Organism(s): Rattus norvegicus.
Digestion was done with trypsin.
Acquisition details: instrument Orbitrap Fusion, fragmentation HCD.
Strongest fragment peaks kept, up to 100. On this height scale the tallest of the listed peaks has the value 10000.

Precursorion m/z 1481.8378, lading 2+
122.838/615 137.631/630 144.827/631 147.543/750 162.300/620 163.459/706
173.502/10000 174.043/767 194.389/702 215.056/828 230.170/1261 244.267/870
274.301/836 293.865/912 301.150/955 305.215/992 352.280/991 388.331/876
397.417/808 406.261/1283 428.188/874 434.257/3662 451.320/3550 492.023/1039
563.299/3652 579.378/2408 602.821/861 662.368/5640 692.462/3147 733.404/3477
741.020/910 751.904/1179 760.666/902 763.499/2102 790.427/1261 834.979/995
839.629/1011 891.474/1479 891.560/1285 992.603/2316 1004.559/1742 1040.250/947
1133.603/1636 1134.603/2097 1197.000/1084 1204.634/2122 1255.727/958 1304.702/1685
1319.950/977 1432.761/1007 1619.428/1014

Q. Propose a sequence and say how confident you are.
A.
* [TMTpro]-EEVAGTLEAVQAIQNITQALQK[TMTpro] (99%)

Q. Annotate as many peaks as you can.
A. int TQA (301.150), whole tag (305.215), a1 (406.261), b1 (434.257), y1 (451.320), b2 (563.299), y2 (579.378), b3 (662.368), y3 (692.462), b4 (733.404), y4 (763.499), b5 (790.427), b6 (891.474), y5 (891.560), y6 (992.603), b7 (1004.559), b8 (1133.603), b8 isotope (1134.603), b9 (1204.634)